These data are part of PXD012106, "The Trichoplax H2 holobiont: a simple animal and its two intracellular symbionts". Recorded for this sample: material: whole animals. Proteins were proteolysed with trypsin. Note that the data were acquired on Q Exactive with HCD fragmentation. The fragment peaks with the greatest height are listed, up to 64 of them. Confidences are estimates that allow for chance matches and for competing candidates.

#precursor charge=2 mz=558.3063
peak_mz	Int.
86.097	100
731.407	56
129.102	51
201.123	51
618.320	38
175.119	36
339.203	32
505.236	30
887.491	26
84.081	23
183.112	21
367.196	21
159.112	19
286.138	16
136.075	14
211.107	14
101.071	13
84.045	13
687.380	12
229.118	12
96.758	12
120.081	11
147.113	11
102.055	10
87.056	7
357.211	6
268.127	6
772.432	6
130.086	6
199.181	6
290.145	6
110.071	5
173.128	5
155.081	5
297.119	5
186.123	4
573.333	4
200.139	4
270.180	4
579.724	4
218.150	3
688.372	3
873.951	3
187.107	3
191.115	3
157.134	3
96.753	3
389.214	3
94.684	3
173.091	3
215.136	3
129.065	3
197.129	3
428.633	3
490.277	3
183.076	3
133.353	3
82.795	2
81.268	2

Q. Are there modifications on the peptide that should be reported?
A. Negative.

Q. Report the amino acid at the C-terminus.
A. Arginine, R.

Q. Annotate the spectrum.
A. 175.119 y1 +R, 290.145 y2 +D, 505.236 y4 +SQ, 618.320 y5 +I, 731.407 y6 +L, 887.491 y8 +GV, 229.118 b2 +EV, 286.138 b3 +G, 211.107 b2-18, 268.127 b3-18, 367.196 b4-18, 102.055 a1, 201.123 a2, 270.180 int GVL, 84.045 E-18 immonium, 86.097 L/I immonium, 101.071 Q immonium

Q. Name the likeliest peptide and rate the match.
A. EVGVLISQDR
Estimated confidence: very high, 99%

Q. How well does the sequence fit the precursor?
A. The calculated m/z is 558.3064, so the error is -0.2 ppm.

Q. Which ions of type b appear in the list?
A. b2 and b3.

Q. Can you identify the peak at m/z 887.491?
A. m/z 887.491: y8, the last 8 residues (GVLISQDR), charge 1+.